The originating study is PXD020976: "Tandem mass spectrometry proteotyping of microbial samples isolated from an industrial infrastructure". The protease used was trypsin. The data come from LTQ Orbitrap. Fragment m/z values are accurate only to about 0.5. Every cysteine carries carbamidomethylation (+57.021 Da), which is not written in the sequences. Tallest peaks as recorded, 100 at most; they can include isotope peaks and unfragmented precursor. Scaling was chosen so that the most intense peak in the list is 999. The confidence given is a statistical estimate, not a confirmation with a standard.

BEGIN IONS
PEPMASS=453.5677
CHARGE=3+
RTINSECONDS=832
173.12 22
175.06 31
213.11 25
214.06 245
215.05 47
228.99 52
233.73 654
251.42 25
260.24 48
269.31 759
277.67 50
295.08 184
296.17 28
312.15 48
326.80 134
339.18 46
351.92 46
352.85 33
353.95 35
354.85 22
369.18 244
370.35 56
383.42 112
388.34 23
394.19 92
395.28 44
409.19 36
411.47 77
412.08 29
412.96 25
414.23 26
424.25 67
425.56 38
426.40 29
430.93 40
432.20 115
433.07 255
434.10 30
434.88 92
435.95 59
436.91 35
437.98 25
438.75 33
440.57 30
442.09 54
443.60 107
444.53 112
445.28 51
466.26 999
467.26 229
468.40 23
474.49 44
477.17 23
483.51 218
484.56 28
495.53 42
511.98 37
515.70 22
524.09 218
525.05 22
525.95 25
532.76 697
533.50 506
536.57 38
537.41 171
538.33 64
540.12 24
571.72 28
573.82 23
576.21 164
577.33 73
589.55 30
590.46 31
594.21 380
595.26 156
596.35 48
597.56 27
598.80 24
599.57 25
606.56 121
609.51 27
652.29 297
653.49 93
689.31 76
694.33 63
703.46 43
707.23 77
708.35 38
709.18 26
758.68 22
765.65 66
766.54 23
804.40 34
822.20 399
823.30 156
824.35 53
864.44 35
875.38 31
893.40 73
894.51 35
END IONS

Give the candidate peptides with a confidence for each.
FM[Oxidation]VTVIDAPGHR
Match confidence: confident, 99%
Close rivals: none found

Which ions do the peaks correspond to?
175.06 y1
233.73 y4^2+
269.31 y5^2+
295.08 b2
312.15 y2
326.80 y6^2+
369.18 y3
370.35 y3 M+1
383.42 y7^2+
394.19 b3
433.07 y8^2+
466.26 y4
467.26 y4 M+1
477.17 b4-18
483.51 y9^2+
532.76 y10^2+
537.41 y5
538.33 y5 M+1
576.21 b5-18
577.33 b5-18 M+1
594.21 b5
595.26 b5 M+1
606.56 y11^2+
652.29 y6
864.44 y8
893.40 b8
894.51 b8 M+1

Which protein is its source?
Elongation factor 1-alpha (LEL_07203, A0A168FI18, Akanthomyces lecanii), residues 86 to 97.

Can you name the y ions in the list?
y1, y2, y3, y4, y5, y6, y7, y8, y9, y10 and y11.

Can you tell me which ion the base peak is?
The peak at m/z 466.26 belongs to y4, i.e. the last 4 residues (PGHR), charge 1+.

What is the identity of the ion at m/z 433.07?
Identity of m/z 433.07: y8^2+ - the last 8 residues (VIDAPGHR), charge 2+.